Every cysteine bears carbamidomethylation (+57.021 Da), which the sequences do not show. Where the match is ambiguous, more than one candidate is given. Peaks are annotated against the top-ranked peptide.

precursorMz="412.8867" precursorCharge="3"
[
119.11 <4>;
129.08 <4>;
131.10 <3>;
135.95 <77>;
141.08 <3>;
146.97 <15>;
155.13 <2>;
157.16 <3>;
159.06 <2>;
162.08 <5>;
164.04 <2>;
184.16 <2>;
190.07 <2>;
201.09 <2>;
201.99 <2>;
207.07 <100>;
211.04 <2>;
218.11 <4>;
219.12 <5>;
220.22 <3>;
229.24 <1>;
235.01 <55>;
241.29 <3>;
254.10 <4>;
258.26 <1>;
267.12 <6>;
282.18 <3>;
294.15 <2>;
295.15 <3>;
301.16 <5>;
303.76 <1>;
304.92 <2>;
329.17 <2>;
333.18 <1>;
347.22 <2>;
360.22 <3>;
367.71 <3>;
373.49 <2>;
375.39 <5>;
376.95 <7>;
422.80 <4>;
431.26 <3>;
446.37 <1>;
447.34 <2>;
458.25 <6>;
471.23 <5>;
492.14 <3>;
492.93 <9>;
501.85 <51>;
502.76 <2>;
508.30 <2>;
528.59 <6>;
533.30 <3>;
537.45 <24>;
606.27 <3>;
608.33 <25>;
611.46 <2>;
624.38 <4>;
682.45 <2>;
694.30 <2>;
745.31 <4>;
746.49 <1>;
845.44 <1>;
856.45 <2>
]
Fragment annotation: 207.07 (a2) | 135.95 (Y immonium) | 235.01 (b2) | 501.85 (y9++) | 608.33 (y5) | 537.45 (y10++) | 146.97 (y1) | 492.93 (y9-H2O++) | 458.25 (y8++) | 422.80 (y7++) | 745.31 (y6) | 360.22 (y3) | 492.14 (b5) | 746.49 (y6 iso1)
Peptide: YASAVHTFNVK
Estimated confidence: 99%
Could also be: -
PTMs: none | Formula: C57H85N15O16 | Theoretical neutral mass: 1235.6299 Da | Precursor error: +6.8 ppm | Share of listed intensity explained: 72% | Taxon: Leishmania donovani | Precursor neutral mass: 1235.638 Da | Stretches of unproven order: T7-F8, N9-V10

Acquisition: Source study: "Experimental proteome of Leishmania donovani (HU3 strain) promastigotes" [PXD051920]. The sample was obtained from Leishmania donovani. Sample details: strain: HU3; material: promastigote cells; time: mid-logarithmic growth phase; medium: RPMI with 10% fetal bovine serum and hemin. The proteins underwent trypsin digestion. Measurements were performed with LTQ Orbitrap Velos as the instrument. Fragment masses are of low resolution, good to about 0.5 m/z.